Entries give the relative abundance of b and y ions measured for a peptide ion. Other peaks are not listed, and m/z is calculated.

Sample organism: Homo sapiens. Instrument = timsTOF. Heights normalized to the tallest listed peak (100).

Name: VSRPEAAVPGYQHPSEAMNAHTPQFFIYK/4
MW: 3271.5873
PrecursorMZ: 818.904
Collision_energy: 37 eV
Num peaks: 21
310.176 64 y2
405.727 100 b8++
423.260 25 y3
626.330 100 y10++
683.351 90 y11++
696.855 34 b13++
711.378 51 b7
717.397 34 y5
784.390 35 y13++
810.447 89 b8
853.418 67 b16++
940.954 46 y16++
942.508 89 y7
954.457 87 b18++
1009.483 31 y17++
1043.556 77 y8
1046.997 40 b20++
1115.526 85 b21++
1166.050 18 b22++
1180.615 40 y9
1255.643 26 b12

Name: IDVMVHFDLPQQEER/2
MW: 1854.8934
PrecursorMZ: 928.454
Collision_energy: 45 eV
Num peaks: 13
304.162 55 y2
328.187 74 b3
433.204 61 y3
459.227 46 b4
558.296 45 b5
695.354 37 b6
786.374 100 y6
899.458 22 y7
957.450 34 b8
1014.485 28 y8
1070.534 20 b9
1161.553 22 y9
1397.681 54 y11

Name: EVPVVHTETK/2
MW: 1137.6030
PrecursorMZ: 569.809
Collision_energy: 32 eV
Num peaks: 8
377.203 24 y3
478.251 38 y4
615.310 33 y5
714.378 71 y6
762.414 27 b7
813.446 63 y7
910.499 100 y8
992.505 9 b9

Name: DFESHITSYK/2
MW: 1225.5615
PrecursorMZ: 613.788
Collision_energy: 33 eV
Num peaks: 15
263.103 33 b2
310.176 48 y2
392.145 20 b3
397.208 50 y3
479.177 16 b4
498.256 74 y4
611.340 43 y5
616.236 55 b5
729.320 27 b6
748.399 90 y6
830.368 27 b7
835.431 100 y7
917.400 13 b8
964.473 75 y8
1080.463 6 b9

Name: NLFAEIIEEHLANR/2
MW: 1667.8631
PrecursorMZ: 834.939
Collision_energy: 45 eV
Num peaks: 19
360.199 21 y3
375.203 100 b3
446.240 17 b4
473.283 19 y4
575.282 76 b5
610.342 58 y5
688.366 15 b6
739.385 42 y6
801.451 16 b7
868.427 36 y7
930.493 21 b8
981.511 53 y8
1059.536 13 b9
1094.595 50 y9
1196.595 22 b10
1223.638 29 y10
1294.675 33 y11
1380.716 4 b12
1441.743 11 y12

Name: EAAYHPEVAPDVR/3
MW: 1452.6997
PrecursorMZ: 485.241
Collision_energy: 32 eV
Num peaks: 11
274.187 100 y2
389.214 32 y3
441.738 42 y8++
486.267 72 y4
557.304 32 y5
656.373 35 y6
785.415 5 y7
798.342 17 b7
882.468 60 y8
897.410 19 b8
1019.527 27 y9

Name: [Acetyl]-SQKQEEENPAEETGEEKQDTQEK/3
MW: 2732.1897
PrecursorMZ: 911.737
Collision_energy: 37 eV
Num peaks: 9
505.262 44 y4
514.262 59 b4
596.278 84 y10++
620.289 79 y5
643.305 61 b5
859.889 100 y15++
901.390 30 b7
1045.953 45 y18++
1174.504 58 y20++

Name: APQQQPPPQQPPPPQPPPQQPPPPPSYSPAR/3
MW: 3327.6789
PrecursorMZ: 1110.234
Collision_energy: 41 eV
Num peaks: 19
425.214 49 b4
430.241 36 y4
534.777 72 y10++
553.273 56 b5
583.304 79 y11++
647.333 48 y12++
650.326 20 b6
747.378 42 b7
808.415 55 y15++
856.941 100 y16++
874.442 7 y8
1068.547 39 y10
1100.548 7 b10
1115.076 66 y21++
1165.600 33 y11
1197.601 19 b11
1452.743 39 y27++
1488.759 15 b14
1616.818 31 b15

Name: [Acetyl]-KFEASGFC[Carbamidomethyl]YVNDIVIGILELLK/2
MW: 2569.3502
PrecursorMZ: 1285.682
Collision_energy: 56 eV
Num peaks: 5
373.281 100 y3
502.324 73 y4
785.513 51 y7
898.597 32 y8
997.666 81 y9

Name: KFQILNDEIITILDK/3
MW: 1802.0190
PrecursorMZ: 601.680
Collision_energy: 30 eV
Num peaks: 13
351.723 54 y6++
375.224 36 y3
404.229 51 b3
488.308 9 y4
517.313 100 b4
589.356 41 y5
630.397 37 b5
702.440 28 y6
744.440 39 b6
815.524 61 y7
859.467 57 b7
988.510 22 b8
1101.594 55 b9

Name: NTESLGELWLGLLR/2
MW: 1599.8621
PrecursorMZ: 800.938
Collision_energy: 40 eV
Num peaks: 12
458.309 66 y4
545.257 92 b5
571.393 49 y5
731.321 38 b7
757.472 38 y6
844.405 46 b8
870.556 52 y7
999.599 42 y8
1030.484 30 b9
1056.620 100 y9
1256.736 76 y11
1385.779 43 y12

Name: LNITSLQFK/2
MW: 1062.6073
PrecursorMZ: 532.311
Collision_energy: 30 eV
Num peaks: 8
294.181 10 y2
422.240 10 y3
535.324 17 y4
622.356 78 y5
723.404 100 y6
836.488 73 y7
917.509 16 b8
950.531 31 y8